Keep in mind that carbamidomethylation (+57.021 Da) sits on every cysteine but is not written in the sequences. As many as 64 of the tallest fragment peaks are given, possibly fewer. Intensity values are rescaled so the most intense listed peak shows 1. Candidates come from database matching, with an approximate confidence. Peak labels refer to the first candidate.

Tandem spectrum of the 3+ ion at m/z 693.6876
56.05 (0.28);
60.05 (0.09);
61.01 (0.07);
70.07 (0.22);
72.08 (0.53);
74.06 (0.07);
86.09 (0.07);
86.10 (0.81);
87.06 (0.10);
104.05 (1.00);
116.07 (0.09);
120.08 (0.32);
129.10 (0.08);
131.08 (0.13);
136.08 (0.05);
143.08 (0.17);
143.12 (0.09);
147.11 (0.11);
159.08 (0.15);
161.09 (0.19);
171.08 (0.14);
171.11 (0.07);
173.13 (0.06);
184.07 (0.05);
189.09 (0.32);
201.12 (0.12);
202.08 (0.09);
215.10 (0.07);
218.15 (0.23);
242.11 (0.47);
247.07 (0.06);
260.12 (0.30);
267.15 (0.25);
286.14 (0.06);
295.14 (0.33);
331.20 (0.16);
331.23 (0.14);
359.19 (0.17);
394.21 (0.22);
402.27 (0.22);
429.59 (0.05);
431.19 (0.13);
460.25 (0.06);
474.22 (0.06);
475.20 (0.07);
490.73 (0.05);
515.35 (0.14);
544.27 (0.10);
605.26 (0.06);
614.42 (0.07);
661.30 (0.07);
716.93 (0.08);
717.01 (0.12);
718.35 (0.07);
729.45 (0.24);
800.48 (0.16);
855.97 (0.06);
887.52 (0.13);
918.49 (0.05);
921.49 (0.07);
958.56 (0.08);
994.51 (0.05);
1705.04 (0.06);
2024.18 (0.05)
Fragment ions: 147.11 y(1) +K, 74.06 y(1)++, 218.15 y(2) +A, 331.23 y(3) +L, 402.27 y(4) +A, 515.35 y(5) +L, 614.42 y(6) +V, 729.45 y(7) +D, 800.48 y(8) +A, 887.52 y(9) +S, 958.56 y(10) +A, 189.09 b(2) +ST, 260.12 b(3) +A, 359.19 b(4) +V, 474.22 b(5) +D, 605.26 b(6) +M, 718.35 b(7) +L, 129.10 y(1)-H2O, 201.12 y(2)-NH3, 171.08 b(2)-H2O, 242.11 b(3)-H2O, 60.05 a(1), 161.09 a(2), 331.20 a(4), 131.08 internal AS-CO, 143.08 internal AA, 143.12 internal AV-CO, 159.08 internal AS, 171.11 internal AV, 184.07 internal SN-H2O, 202.08 internal SN, 215.10 internal VD, 247.07 internal DM, 286.14 internal AVD, 72.08 Imm-V, 86.10 Imm-L/I, 87.06 Imm-N, 104.05 Imm-M
Sequence: STAVDMLSNMAASADVLALAK (very high)
Calculated monoisotopic mass: 2078.0388 Da | Error: +1.1 ppm | Intensity explained: 70% | From protein: Cytochrome b-c1 complex subunit Rieske, mitochondrial (CNAG_02315, J9VM14) | Position in protein: 135-155 | Measured neutral mass: 2078.041 Da | Residues the ladder does not order: S1-T2, S8-A11

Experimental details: Material from Cryptococcus neoformans VNI was analysed. Recorded for this sample: strain: clinical isolate 2807 (VNI); material: cytoplasmic protein extract of yeast cells; medium: minimal medium. The proteins were cleaved with trypsin. The instrument was Q Exactive HF.